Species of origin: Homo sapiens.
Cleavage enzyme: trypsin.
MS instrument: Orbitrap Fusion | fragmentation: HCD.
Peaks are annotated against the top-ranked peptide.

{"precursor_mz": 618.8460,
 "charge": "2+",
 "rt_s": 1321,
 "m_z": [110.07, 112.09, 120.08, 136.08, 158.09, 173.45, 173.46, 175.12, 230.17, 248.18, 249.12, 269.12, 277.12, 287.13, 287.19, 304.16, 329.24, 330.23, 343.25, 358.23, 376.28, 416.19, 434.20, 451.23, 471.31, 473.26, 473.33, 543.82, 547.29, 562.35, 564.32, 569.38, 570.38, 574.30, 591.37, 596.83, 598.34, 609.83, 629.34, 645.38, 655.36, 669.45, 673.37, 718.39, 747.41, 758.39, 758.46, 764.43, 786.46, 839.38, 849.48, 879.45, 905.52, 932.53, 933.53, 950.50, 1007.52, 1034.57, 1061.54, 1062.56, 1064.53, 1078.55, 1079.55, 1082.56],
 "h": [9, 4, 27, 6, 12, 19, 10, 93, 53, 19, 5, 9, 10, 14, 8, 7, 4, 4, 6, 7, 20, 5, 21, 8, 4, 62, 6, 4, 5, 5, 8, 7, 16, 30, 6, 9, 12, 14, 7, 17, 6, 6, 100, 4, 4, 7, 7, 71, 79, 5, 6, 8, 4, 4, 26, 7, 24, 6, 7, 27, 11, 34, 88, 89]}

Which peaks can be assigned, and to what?
175.12 y1 +R; 304.16 y2 +E; 451.23 y3 +F; 564.32 y4 +I; 764.43 y6 +TV; 879.45 y7 +D; 950.50 y8 +A; 287.19 b1 +(+229.16)-G; 358.23 b2 +A; 473.26 b3 +D; 574.30 b4 +T; 673.37 b5 +V; 786.46 b6 +I; 933.53 b7 +F; 1062.56 b8 +E; 158.09 y1-NH3; 287.13 y2-NH3; 434.20 y3-NH3; 547.29 y4-NH3; 645.38 y5-H2O; 747.41 y6-NH3; 655.36 b5-H2O; 330.23 a2; 758.46 a6; 905.52 a7; 1034.57 a8; 609.83 p-H2O++; 249.12 int(FE-CO); 277.12 int(FE); 112.09 R-NH3 immonium; 120.08 F immonium; 230.17 whole tag

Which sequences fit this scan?
(+229.16)-GADTVIFER (prob. 99%)

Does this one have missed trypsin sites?
No.